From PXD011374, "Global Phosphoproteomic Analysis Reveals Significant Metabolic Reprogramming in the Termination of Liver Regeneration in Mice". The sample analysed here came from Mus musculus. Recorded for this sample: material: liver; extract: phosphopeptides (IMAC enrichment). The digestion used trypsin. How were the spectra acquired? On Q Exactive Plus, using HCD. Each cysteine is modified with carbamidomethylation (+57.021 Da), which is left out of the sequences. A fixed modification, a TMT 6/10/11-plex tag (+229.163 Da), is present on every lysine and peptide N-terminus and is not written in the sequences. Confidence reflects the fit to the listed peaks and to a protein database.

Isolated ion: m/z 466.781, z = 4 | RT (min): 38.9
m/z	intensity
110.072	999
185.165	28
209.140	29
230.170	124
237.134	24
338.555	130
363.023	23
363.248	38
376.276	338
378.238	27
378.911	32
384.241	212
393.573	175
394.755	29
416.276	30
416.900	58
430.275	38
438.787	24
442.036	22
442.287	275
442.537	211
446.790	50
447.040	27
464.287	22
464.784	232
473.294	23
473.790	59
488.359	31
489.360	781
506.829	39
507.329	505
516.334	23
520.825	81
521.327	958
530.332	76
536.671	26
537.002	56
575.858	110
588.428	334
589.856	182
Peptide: KNSAS(ph)LHVLK
P(correct): 95%
Could also be: nothing close
Modifications: phosphorylation on S5
Formula: C72[13C]12H146N18[15N]3O23P
Share of listed intensity explained: 71%
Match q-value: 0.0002
Protein match: Solute carrier organic anion transporter family member 1B2 (Slco1b2, Q9JJL3)
Species: Mus musculus
What each peak is:
110.072	999	imm H
185.165	28	?
209.140	29	HV-CO internal
230.170	124	tag ion
237.134	24	HV internal
338.555	130	?
363.023	23	?
363.248	38	y4++
376.276	338	y1
378.238	27	?
378.911	32	?
384.241	212	?
393.573	175	?
394.755	29	b3++
416.276	30	?
416.900	58	?
430.275	38	b4++
438.787	24	?
442.036	22	?
442.287	275	p-H3PO4++++
442.537	211	p-H3PO4++++ isotope
446.790	50	?
447.040	27	?
464.287	22	?
464.784	232	b5-H3PO4++
473.294	23	?
473.790	59	?
488.359	31	?
489.360	781	y2
506.829	39	?
507.329	505	?
516.334	23	?
520.825	81	?
521.327	958	b6-H3PO4++
530.332	76	?
536.671	26	?
537.002	56	?
575.858	110	?
588.428	334	y3
589.856	182	b7-H3PO4++